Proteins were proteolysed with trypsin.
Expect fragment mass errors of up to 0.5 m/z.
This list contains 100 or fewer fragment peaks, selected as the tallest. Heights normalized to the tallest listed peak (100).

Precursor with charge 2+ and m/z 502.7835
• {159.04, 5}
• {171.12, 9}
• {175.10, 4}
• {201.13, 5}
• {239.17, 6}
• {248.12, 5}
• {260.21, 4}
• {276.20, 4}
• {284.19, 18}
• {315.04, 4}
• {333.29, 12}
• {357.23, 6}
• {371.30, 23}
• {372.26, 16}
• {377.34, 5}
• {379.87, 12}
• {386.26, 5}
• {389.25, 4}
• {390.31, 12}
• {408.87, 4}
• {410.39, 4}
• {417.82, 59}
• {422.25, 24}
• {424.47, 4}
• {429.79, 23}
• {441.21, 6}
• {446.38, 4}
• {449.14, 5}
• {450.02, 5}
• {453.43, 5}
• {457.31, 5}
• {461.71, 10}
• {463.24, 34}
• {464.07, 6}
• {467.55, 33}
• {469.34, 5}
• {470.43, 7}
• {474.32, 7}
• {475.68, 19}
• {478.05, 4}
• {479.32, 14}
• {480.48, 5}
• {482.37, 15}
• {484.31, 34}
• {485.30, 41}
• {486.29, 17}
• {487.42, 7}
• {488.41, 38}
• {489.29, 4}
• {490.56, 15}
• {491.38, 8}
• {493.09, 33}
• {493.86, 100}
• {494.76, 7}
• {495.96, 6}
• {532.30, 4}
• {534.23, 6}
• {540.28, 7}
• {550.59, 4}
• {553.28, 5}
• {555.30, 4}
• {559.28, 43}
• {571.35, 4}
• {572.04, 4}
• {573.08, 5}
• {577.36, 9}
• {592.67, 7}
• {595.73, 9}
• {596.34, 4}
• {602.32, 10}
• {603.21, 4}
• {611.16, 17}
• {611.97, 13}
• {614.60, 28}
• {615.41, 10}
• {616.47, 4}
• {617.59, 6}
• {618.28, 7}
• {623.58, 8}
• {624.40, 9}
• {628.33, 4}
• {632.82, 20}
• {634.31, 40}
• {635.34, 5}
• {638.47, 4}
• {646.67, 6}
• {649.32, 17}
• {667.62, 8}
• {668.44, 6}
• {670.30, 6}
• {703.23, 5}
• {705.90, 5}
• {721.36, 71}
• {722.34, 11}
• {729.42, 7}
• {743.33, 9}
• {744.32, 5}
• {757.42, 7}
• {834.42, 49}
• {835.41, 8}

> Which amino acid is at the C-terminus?
Lysine, K.

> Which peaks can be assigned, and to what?
248.12 (y2+) | 377.34 (y3+) | 577.36 (y5+) | 634.31 (y6+) | 721.36 (y7+) | 834.42 (y8+) | 417.82 (y8++) | 171.12 (b2+) | 284.19 (b3+) | 371.30 (b4+) | 628.33 (b7+) | 757.42 (b8+) | 493.86 (precursor-H2O++) | 635.34 (y6+ isotope) | 722.34 (y7+ isotope) | 835.41 (y8+ isotope)

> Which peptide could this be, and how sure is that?
GIISGSLETK - high, 99%